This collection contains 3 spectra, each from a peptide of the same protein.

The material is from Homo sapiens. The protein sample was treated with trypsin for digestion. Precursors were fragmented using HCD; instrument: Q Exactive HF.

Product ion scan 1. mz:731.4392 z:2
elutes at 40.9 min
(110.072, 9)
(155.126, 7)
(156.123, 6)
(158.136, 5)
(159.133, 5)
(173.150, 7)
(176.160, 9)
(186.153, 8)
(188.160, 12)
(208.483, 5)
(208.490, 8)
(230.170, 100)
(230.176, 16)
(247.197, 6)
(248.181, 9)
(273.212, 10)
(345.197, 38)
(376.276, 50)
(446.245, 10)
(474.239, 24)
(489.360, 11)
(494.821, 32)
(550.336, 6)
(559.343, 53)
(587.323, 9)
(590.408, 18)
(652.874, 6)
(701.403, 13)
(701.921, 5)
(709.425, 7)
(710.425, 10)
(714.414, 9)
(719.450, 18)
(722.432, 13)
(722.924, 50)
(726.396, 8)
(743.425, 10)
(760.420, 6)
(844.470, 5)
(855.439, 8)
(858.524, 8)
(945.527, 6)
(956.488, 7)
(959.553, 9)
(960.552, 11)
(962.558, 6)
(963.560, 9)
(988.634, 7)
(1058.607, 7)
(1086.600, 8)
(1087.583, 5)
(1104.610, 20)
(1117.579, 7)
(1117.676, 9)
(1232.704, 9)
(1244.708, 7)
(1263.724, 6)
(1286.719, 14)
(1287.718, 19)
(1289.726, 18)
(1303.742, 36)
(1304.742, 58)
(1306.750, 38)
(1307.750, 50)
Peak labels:
ion	m/z
y1 +K[+229.1629]	376.28
y2 +L	489.36
y3 +T	590.41
y4 +E	719.45
y6 +LR	988.63
y6^2+	494.82
y7 +E	1117.68
y7^2+	559.34
b1 +[+229.1629]-D	345.20
b2 +E	474.24
b3 +L	587.32
b4 +R	743.43
b7 +ETL	1086.60
y5-NH3	858.52
y7-H2O^2+	550.34
b4-NH3	726.40
b5-NH3	855.44
b6-NH3	956.49
a2	446.25
a7	1058.61
parent-H2O^2+	722.43
parent-NH3^2+	722.92
tag ion	230.17
Leading candidate: [+229.1629]-DELRETLK[+229.1629] (confidence 99%)

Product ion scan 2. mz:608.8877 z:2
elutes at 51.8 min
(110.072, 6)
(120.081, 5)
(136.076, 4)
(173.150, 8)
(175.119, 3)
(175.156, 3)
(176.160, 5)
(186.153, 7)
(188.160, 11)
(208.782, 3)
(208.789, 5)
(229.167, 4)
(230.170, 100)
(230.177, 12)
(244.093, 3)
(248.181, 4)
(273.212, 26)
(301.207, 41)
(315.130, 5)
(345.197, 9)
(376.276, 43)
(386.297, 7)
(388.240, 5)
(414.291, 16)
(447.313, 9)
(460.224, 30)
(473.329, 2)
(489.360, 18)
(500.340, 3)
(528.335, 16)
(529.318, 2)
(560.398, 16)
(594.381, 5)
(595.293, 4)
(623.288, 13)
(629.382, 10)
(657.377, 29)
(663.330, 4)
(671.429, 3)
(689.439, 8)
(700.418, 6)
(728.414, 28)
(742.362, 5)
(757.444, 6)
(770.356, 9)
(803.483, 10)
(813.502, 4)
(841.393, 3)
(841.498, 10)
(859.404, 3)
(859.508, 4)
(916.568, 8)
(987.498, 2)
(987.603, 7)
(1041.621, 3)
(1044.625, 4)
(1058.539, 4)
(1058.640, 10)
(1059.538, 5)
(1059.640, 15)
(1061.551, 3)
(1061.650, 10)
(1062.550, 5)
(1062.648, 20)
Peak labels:
ion	m/z
y1 +K[+229.1629]	376.28
y2 +L	489.36
y3 +A	560.40
y4 +E	689.44
y5 +N	803.48
y6 +L	916.57
b1 +[+229.1629]-A	301.21
b2 +L	414.29
b3 +N	528.34
b4 +E	657.38
b5 +A	728.41
b6 +L	841.50
y4-H2O	671.43
a1	273.21
a2	386.30
a3	500.34
a4	629.38
a5	700.42
a6	813.50
int NE	244.09
int NEA	315.13
tag ion	230.17
Leading candidate: [+229.1629]-ALNEALK[+229.1629] (confidence 99%)

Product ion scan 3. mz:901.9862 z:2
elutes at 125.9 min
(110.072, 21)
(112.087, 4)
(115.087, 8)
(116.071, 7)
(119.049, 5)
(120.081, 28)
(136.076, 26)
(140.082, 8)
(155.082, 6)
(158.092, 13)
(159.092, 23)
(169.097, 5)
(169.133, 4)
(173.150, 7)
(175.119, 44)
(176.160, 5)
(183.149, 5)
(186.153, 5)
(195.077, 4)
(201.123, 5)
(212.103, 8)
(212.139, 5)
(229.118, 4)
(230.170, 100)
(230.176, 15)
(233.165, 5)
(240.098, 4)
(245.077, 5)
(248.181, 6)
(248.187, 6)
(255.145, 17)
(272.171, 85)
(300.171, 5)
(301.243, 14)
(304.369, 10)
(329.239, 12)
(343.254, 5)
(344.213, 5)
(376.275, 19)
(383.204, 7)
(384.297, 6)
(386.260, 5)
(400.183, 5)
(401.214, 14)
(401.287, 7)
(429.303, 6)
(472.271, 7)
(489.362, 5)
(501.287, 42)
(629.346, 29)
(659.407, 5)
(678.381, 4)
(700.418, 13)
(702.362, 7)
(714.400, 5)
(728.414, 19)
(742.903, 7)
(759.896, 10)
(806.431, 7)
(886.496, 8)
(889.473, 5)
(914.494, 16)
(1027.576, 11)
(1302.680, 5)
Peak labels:
ion	m/z
y1 +R	175.12
y2 +P	272.17
y3 +E	401.21
y7	889.47
y10 +QVW	1302.68
b1 +[+229.1629]-V	329.24
b2 +G	386.26
b3 +D	501.29
b4 +Q	629.35
b5 +V	728.41
b6 +W	914.49
b7 +L	1027.58
y1-NH3	158.09
y2-NH3	255.15
y3-H2O	383.20
a1	301.24
a5	700.42
a6	886.50
int ID-CO	201.12
int ID	229.12
int DE	245.08
int WL	300.17
int GDQV	400.18
Imm-R-NH3	112.09
Imm-F	120.08
Imm-W	159.09
tag ion	230.17
Leading candidate: [+229.1629]-VGDQVWLFIDEPR (confidence 99%)

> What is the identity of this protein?
Alanine--tRNA ligase, cytoplasmic (AARS1, P49588).

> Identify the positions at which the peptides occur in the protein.
VGDQVWLFIDEPR (585-597), DELRETLK (813-820), ALNEALK (870-876).

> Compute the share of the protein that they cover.
They cover 28 of 968 residues (3%).